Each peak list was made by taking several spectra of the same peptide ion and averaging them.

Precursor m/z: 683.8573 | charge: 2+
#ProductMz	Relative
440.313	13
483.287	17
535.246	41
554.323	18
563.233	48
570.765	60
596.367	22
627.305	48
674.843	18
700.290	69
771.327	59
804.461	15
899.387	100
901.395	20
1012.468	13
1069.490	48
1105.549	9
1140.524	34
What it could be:
- ILAGLQAHGDESR (99%)
Modifications: none | Monoisotopic mass: 1365.7001 Da | Order taken from the database: G9-E11, S12-R13
Peaks accounted for: {"y5": 563.233, "y6": 700.290, "y7": 771.327, "y8": 899.387, "y9": 1012.468, "y10": 1069.490, "y10^2+": 535.246, "y11": 1140.524, "y11^2+": 570.765, "y12^2+": 627.305, "b6": 596.367, "b8": 804.461, "b11": 1105.549, "p-18^2+": 674.843}

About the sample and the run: The biological material was derived from Zea mays. The experiment used CID for fragmentation.